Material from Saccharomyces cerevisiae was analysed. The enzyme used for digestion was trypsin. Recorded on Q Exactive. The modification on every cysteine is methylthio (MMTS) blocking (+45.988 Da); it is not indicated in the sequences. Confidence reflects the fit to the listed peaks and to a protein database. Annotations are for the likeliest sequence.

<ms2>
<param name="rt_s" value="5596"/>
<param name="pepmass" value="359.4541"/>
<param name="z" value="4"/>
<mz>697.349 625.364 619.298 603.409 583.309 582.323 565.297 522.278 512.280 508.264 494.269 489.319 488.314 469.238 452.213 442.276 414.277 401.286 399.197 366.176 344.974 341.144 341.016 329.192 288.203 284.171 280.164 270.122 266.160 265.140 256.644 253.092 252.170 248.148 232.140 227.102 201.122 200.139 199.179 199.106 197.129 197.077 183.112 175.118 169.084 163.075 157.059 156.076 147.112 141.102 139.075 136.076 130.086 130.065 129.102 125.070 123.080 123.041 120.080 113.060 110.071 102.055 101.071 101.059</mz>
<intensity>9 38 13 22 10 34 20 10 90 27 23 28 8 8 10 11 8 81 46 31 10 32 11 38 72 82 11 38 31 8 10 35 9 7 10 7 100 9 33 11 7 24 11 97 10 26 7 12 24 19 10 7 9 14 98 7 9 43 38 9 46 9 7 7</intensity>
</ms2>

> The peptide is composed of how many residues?
12 residues long.

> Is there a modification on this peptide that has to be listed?
None to report.

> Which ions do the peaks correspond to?
147.11 = y1 +K, 284.17 = y2 +H, 399.20 = y3 +D, 512.28 = y4 +L, 256.64 = y4²⁺, 625.36 = y5 +L, 583.31 = b5, 697.35 = b6 +N, 129.10 = y1-H2O, 130.09 = y1-NH3, 266.16 = y2-H2O, 494.27 = y4-H2O, 565.30 = b5-H2O, 201.12 = a2, 341.14 = internal-PEN, 366.18 = internal-LDH, 469.24 = internal-KPEN, 102.06 = imm. E, 110.07 = imm. H

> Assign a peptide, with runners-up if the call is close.
DLKPENLLLDHK
Estimated confidence: firm, 99%

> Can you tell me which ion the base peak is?
Ion: a2. m/z: 201.122. Corresponds to the first 2 residues (DL), charge 1+, minus CO.

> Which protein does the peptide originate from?
Serine/threonine-protein kinase GIN4 (GIN4, Q12263), residues 156 to 167.

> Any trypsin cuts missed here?
It has none.

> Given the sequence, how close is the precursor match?
Referenced to the computed m/z of 359.4542, the error is -0.4 ppm.